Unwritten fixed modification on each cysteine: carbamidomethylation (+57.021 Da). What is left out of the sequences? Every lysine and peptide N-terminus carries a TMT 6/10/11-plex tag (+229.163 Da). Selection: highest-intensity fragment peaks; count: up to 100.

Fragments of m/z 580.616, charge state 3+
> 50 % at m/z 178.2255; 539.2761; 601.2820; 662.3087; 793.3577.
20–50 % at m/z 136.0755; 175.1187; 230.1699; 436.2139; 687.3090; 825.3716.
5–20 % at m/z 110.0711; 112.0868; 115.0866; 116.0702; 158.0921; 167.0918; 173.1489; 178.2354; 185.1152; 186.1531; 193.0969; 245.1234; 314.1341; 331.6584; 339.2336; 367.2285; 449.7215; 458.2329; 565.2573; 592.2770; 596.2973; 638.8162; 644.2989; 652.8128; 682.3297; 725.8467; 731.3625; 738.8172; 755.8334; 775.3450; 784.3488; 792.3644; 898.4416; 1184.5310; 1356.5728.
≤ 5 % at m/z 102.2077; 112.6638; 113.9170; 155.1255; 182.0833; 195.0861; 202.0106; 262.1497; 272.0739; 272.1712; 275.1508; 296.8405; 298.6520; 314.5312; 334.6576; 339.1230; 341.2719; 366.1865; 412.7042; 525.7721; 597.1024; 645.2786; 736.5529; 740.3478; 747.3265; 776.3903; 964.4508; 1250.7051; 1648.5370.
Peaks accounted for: 110.0711 is imm(H), 112.0868 is imm(R-17), 136.0755 is imm(Y), 158.0921 is y(1)-17, 175.1187 is y(1), 230.1699 is tag ion, 245.1234 is y(2)-17, 262.1497 is y(2), 298.6520 is b(4)^2+, 314.1341 is internal-PES, 331.6584 is y(6)^2+, 339.2336 is a(1), 367.2285 is b(1), 436.2139 is y(4), 449.7215 is b(6)-17^2+, 458.2329 is b(6)^2+, 539.2761 is b(3), 565.2573 is y(5), 592.2770 is y(10)-18^2+, 596.2973 is b(4), 601.2820 is y(10)^2+, 644.2989 is y(6)-18, 645.2786 is y(6)-17, 652.8128 is b(9)^2+, 662.3087 is y(6), 687.3090 is y(12)^2+, 825.3716 is y(7), 898.4416 is b(6)-17, 964.4508 is y(8)-17, 1184.5310 is y(10)-17, 1356.5728 is y(12)-17
Interpretation: HGDGYRYPESSSR (99%)
PTMs: only the fixed ones
Elemental formula: C71[13C]4H111N22[15N]O25
Share of listed intensity explained: 61%
Backbone bonds with an ion: 9 of 12
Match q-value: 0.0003
From protein: ATP-dependent RNA helicase DDX42 (Ddx42, A0A8I5ZLP6)
Location: 889-901

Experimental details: Taxonomy: Rattus norvegicus. The sample was digested using trypsin. The instrument in this experiment was Q Exactive; ions were fragmented by HCD.